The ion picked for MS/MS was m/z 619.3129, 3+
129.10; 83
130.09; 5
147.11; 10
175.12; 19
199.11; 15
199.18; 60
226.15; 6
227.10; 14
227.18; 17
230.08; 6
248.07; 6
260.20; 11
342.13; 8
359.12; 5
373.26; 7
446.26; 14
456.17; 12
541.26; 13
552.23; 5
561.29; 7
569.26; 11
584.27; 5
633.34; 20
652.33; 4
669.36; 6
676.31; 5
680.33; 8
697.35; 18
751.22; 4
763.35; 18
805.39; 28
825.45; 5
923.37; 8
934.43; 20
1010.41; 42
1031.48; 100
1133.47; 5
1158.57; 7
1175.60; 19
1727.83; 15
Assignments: y1 175.12, y3 373.26, y5 633.34, y7 805.39, y8 934.43, y9 1031.48, y15 1727.83, b2 226.15, b5 584.27, b6 697.35, b7 825.45, b4-NH3^2+ 227.10, b6-NH3 680.33, a6 669.36, internal-PED 342.13, internal-EDN 359.12, internal-PEDN 456.17, internal-PEDNL 569.26
Sequences that fit:
1. KPEDNLKPEGDMEVVR - 99%
Modified residues: none
Chemical formula: C78H130N22O28S
Precursor error: +1.2 ppm
Share of listed intensity explained: 46%
Bonds covered: 10 of 15
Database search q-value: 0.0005
Observed mass: 1854.917 Da

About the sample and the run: The study's record names Spodoptera frugiperda and Trichoplusia ni. Recorded for this sample: strain: Sf21; material: cells; extract: tryptic peptides, high pH reversed-phase prefractionated; method: MaxQuant Andromeda peak list, HCD FTMS. The proteins were cleaved with trypsin. Fragment peaks have been charge-reduced to 1+ wherever their charge could be determined.